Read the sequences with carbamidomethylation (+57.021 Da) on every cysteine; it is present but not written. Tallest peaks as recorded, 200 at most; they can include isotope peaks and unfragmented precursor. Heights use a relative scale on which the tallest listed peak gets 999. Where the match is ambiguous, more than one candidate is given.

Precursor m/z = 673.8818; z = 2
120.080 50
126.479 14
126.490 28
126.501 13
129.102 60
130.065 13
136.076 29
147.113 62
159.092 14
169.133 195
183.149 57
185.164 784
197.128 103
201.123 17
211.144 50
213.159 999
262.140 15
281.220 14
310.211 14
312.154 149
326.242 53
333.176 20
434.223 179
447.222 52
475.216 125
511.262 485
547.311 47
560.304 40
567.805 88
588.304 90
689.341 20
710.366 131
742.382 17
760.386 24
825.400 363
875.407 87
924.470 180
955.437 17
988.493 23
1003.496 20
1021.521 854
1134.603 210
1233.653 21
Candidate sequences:
- IVLPVDYITADK, 99%
Modifications: none
Formula: C63H103N13O19
Calculated monoisotopic mass: 1345.7493 Da
Mass error: -0.2 ppm
Share of listed intensity explained: 92%
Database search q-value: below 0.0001
Protein: Phosphoglycerate kinase (SMACR_03048, A0A8S8ZW14)
Precursor neutral mass: 1345.749 Da
Order not shown by the fragments: none
Peak labels: y(1) = 147.11, y(2) = 262.14, y(3) = 333.18, y(4) = 434.22, y(5) = 547.31, y(6) = 710.37, y(7) = 825.40, y(8) = 924.47, y(9) = 1021.52, y(9)^2 = 511.26, y(10) = 1134.60, y(10)^2 = 567.81, y(11) = 1233.65, b(2) = 213.16, b(3) = 326.24, y(1)-H2O = 129.10, y(9)-H2O = 1003.50, a(2) = 185.16, PV-CO internal = 169.13, LP-CO internal = 183.15, PV internal = 197.13, LP internal = 211.14, VLP internal = 310.21, PVD internal = 312.15, PVDY internal = 475.22, PVDYI internal = 588.30, immonium Y = 136.08

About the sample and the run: The sample is from Sordaria macrospora. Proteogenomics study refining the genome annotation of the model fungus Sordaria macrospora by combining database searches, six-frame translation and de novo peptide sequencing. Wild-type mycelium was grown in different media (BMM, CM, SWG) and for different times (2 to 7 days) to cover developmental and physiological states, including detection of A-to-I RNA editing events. Sample conditions: strain: R19027 (wild type); genotype: wild type; genome: PRJNA391581; material: mycelium; time: 7 days; medium: BMM liquid medium; method: trypsin digestion, pH 8. Cleaved with trypsin.